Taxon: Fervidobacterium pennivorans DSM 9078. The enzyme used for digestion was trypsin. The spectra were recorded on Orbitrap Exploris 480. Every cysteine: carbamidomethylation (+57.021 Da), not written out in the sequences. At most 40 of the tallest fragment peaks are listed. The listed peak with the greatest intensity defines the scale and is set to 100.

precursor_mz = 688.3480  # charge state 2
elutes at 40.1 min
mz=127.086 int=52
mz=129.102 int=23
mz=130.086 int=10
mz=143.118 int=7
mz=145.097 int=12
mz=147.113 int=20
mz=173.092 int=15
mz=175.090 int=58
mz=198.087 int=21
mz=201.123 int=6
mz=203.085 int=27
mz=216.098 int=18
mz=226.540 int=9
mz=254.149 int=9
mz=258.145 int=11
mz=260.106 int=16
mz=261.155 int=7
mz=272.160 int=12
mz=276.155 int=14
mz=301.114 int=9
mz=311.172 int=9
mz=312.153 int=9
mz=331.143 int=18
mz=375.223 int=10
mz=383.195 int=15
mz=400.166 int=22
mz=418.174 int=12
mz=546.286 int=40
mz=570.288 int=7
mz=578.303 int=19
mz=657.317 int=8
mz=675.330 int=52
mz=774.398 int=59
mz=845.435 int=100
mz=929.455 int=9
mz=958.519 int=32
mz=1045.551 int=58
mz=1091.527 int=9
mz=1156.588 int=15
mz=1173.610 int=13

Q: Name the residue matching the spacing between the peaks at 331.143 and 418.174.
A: The spacing of 87.031 matches serine (S), whose residue mass is 87.032.

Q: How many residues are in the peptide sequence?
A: Number of residues: 13.

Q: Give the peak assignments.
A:
m/z 147.113: y1 +K
m/z 276.155: y2 +E
m/z 375.223: y3 +V
m/z 546.286: y5 +GN
m/z 675.330: y6 +E
m/z 774.398: y7 +V
m/z 845.435: y8 +A
m/z 958.519: y9 +L
m/z 1045.551: y10 +S
m/z 1173.610: y11 +Q
m/z 203.085: b2 +AM
m/z 331.143: b3 +Q
m/z 418.174: b4 +S
m/z 129.102: y1-H2O
m/z 130.086: y1-NH3
m/z 258.145: y2-H2O
m/z 657.317: y6-H2O
m/z 1156.588: y11-NH3
m/z 578.303: y11-H2O++
m/z 400.166: b4-H2O
m/z 175.090: a2
m/z 198.087: int QS-H2O
m/z 201.123: int SL
m/z 216.098: int QS
m/z 254.149: int SLA-H2O
m/z 260.106: int MQ
m/z 272.160: int SLA
m/z 301.114: int EGN

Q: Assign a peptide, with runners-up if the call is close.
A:
#1 AMQSLAVEGNVEK [near certain]

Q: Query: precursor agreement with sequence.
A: Using the theoretical m/z of 688.3479, one obtains an error of +0.1 ppm.